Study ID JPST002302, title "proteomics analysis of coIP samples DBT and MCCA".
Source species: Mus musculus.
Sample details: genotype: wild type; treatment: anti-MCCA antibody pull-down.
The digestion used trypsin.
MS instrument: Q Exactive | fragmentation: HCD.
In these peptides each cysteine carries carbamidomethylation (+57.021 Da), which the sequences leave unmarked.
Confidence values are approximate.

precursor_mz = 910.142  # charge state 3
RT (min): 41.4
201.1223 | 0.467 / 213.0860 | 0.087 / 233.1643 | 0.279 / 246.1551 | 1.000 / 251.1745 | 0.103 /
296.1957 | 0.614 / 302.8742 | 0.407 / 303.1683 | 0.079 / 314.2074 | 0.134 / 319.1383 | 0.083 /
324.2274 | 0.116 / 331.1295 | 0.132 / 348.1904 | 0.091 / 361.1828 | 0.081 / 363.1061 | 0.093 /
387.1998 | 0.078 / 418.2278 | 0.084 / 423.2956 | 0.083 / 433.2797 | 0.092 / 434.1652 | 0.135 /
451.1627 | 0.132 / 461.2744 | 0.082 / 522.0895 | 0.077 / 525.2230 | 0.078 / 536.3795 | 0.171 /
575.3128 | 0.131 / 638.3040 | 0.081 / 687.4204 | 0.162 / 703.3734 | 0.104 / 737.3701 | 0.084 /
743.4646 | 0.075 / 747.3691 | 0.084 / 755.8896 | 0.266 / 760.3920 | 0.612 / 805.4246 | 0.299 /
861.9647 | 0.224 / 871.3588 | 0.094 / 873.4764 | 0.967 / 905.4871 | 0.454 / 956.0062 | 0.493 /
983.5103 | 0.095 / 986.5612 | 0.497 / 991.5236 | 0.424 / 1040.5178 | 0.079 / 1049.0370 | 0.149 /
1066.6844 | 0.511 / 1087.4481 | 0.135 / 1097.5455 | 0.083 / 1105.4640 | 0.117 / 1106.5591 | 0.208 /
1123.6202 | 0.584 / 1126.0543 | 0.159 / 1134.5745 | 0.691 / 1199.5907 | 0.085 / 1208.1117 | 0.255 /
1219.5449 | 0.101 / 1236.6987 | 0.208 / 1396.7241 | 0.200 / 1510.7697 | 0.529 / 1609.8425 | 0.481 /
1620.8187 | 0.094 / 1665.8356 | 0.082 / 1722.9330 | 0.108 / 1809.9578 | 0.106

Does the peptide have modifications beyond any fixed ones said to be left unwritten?
The answer is no.

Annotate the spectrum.
246.16 = y2, 361.18 = y3, 575.31 = y5, 703.37 = y6, 760.39 = y7, 873.48 = y8, 986.56 = y9, 1123.62 = y10, 1236.70 = y11, 1396.72 = y12, 1510.77 = y13, 755.89 = y13++, 1609.84 = y14, 805.42 = y14++, 1722.93 = y15, 861.96 = y15++, 1809.96 = y16, 905.49 = y16++, 956.01 = y17++, 991.52 = y18++, 1049.04 = y19++, 1134.57 = y21++, 1208.11 = y22++, 201.12 = b2, 314.21 = b3, 461.27 = b4, 747.37 = b7, 1040.52 = y19-NH3++, 1097.55 = y20-NH3++, 1126.05 = y21-NH3++, 1199.59 = y22-NH3++, 296.20 = b3-H2O, 433.28 = a4, 319.14 = int FGN, 348.19 = int SLF, 434.17 = int FGND, 525.22 = int NCLH

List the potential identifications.
ISLFGNDATSIVNCLHILGQTLDAR, 99%